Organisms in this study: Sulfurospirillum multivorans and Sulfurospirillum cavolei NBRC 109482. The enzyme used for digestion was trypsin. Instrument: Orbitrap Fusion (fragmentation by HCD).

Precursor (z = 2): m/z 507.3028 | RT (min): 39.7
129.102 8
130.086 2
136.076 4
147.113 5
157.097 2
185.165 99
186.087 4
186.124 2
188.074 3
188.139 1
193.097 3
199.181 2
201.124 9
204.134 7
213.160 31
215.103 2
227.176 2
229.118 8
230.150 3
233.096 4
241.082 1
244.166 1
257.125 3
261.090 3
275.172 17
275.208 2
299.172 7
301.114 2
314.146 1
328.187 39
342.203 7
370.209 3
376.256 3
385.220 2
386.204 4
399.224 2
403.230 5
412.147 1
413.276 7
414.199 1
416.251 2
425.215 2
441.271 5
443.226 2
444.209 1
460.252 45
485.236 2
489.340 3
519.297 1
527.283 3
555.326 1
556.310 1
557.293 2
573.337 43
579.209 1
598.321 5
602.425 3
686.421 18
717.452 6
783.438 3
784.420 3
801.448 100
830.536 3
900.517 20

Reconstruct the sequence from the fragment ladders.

The precursor has m/z 507.3028 and charge 2+, which gives a neutral mass of 1012.591 Da.

Reading the y ions from the C-terminus, with water plus a proton (19.018) as the start:
y1 147.113: +128.095 = K
y2 204.134: +57.021 = G
y3 275.172: +71.038 = A
y4 403.230: +128.058 = Q
y5 460.252: +57.022 = G
y6 573.337: +113.085 = L/I
y7 686.421: +113.084 = L/I
y8 801.448: +115.027 = D
y9 900.517: +99.069 = V
The gap from the last y ion to the whole peptide (MH+) is 113.08, which corresponds to L/I

b series | from N-terminus | start H+ (1.007):
b2 213.160: +212.153 = a gap, perhaps L/I + V
b3 328.187: +115.027 = D
b4 441.271: +113.084 = L/I

This spectrum was matched to IVDIIGQAGK, which has a computed mass of 1012.592 Da. Telling L from I takes more than these masses.

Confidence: near certain
Ions assigned: 801.448 (y8); 185.165 (a2); 460.252 (y5); 573.337 (y6); 328.187 (b3); 213.160 (b2); 900.517 (y9); 686.421 (y7); 275.172 (y3); 201.124 (int. DI-CO); 229.118 (int. DI); 129.102 (y1-H2O); 204.134 (y2); 342.203 (int. DII); 413.276 (a4); 299.172 (int. IGQ); 441.271 (b4); 403.230 (y4); 147.113 (y1); 186.087 (int. GQ); 386.204 (y4-NH3); 784.420 (y8-NH3); 370.209 (int. IGQA); 257.125 (int. GQA); 783.438 (y8-H2O); 130.086 (y1-NH3); 443.226 (y5-NH3); 399.224 (int. DIIG); 385.220 (y4-H2O); 227.176 (int. II); 215.103 (int. VD); 199.181 (int. II-CO); 186.124 (y2-H2O); 556.310 (y6-NH3); 314.146 (int. GQAG)